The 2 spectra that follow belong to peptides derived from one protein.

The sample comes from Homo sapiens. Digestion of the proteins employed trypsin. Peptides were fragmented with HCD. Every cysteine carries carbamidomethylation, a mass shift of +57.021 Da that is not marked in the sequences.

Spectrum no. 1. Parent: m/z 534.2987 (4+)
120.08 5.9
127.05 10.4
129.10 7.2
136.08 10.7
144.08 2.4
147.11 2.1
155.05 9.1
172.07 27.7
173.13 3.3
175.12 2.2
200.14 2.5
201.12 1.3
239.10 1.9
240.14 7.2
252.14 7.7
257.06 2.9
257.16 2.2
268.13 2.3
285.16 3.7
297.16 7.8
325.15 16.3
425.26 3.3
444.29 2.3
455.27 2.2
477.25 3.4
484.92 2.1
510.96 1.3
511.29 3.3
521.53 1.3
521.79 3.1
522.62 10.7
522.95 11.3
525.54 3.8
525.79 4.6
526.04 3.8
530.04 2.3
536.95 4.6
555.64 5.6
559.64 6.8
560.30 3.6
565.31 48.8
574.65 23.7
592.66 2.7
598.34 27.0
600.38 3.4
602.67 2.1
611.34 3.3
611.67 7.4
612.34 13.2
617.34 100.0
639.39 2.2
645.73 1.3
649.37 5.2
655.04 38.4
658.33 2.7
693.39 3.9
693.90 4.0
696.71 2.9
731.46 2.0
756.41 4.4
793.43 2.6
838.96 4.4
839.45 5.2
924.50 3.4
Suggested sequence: GNLGVYQETRERLAMRLK
Est. probability: 99%
Peak assignments:
- y1-H2O+, 129.10
- Imm-Y, 136.08
- a2+, 144.08
- y1+, 147.11
- b2-NH3+, 155.05
- b2+, 172.07
- y3-NH3++, 200.14
- a3+, 257.16
- b3-NH3+, 268.13
- b3+, 285.16
- b4-NH3+, 325.15
- y10+++, 425.26
- y7++, 444.29
- y12+++, 510.96
- p-NH3++++, 530.04
- y13+++, 565.31
- y14+++, 598.34
- y15+++, 617.34
- y16+++, 655.04
- y11-NH3++, 693.39
- y11-NH3++ 13C, 693.90
- y6+, 731.46
- y13-NH3++, 838.96
- y13-NH3++ 13C, 839.45

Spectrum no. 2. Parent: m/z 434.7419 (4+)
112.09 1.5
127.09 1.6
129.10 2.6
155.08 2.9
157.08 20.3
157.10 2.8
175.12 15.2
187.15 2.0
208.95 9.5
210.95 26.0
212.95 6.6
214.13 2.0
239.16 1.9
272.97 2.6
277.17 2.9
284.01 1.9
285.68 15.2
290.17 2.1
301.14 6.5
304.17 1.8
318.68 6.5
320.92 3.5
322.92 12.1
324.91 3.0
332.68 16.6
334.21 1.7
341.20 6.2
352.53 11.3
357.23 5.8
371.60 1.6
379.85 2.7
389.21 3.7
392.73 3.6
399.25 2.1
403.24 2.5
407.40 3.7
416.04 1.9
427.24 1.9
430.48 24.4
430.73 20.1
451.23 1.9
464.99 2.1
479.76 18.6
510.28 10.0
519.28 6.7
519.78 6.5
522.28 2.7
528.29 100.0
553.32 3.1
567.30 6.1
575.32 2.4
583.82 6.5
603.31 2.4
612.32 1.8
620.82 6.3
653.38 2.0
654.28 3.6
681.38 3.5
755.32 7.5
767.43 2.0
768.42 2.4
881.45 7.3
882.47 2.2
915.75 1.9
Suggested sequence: GRKGPGQPSSPQRLDR
Est. probability: 99%
Peak assignments:
- Imm-R-NH3, 112.09
- int(GP-CO), 127.09
- int(GP), 155.08
- y1+, 175.12
- b2+, 214.13
- b6++, 277.17
- b7-NH3++, 332.68
- b7++, 341.20
- y9+++, 352.53
- y6++, 392.73
- b4+, 399.25
- y3+, 403.24
- y7-H2O++, 427.24
- p-NH3++++, 430.48
- p-NH3++++ 13C, 430.73
- y8++, 479.76
- y9-H2O++, 519.28
- y9-NH3++, 519.78
- y9++, 528.29
- b6+, 553.32
- y11-NH3++, 612.32
- y11++, 620.82
- b7+, 681.38

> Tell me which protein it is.
CD2 antigen cytoplasmic tail-binding protein 2 (CD2BP2, O95400).

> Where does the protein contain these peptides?
GRKGPGQPSSPQRLDR (186-201), GNLGVYQETRERLAMRLK (213-230).

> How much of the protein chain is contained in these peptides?
10% of the protein: 34 of 341 residues.